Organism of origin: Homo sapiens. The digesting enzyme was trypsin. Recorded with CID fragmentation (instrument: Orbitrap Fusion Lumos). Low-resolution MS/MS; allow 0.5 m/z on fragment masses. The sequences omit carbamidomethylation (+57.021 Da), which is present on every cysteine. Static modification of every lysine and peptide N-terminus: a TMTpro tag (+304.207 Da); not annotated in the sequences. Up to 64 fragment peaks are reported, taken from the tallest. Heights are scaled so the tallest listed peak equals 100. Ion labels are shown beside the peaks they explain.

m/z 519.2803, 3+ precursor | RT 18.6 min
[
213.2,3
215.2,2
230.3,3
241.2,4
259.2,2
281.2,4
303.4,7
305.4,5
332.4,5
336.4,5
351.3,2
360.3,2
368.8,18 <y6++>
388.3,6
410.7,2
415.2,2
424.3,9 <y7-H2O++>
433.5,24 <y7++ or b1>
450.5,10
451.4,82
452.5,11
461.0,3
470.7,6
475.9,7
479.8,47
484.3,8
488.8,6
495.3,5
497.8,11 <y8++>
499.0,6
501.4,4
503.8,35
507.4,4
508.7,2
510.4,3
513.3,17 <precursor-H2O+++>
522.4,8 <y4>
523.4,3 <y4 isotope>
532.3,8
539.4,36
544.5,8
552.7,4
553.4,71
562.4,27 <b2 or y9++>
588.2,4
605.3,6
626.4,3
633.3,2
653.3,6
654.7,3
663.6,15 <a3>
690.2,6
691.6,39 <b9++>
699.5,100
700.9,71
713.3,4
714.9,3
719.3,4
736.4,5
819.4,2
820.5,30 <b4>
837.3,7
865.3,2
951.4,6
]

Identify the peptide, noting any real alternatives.
QEEETLSFIR
Probability correct: 0.90

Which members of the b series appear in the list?
b4 and b9.